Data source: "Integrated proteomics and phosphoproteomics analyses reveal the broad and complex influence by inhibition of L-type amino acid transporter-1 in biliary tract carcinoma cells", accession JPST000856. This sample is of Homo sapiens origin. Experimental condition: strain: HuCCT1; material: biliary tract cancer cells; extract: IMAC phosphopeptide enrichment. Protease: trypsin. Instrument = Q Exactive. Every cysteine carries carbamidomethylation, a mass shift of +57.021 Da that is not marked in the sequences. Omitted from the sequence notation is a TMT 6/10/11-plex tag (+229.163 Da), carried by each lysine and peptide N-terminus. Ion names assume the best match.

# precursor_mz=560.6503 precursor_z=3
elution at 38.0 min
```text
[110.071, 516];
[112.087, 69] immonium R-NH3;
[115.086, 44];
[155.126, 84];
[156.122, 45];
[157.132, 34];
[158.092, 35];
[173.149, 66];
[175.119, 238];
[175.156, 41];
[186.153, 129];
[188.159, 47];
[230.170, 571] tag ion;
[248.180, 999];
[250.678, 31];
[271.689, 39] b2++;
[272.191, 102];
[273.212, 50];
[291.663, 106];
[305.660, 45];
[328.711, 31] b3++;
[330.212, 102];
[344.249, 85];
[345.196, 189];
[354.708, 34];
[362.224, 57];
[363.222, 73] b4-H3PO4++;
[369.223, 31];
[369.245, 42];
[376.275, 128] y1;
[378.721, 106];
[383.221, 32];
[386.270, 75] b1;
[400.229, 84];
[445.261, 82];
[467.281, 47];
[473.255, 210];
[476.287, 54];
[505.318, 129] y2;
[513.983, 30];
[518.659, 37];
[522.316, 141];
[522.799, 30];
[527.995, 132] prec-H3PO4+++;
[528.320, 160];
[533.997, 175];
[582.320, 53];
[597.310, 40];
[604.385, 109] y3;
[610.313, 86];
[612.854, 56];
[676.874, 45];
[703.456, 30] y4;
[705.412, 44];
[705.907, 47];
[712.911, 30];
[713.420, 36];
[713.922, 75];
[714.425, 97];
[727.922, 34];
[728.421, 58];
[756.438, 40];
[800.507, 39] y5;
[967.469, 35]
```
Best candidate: RRNS[Phospho]GPVVEK
Conf.: high, 90%
PTMs: phosphorylation on S4
Theoretical neutral mass: 1678.9285 Da
Mass error: +0.3 ppm
Intensity explained: 22%
Backbone bonds with an ion: 8 of 9
Source protein: Interstitial collagenase (MMP1, P03956)
Order not shown by the fragments: S4-G5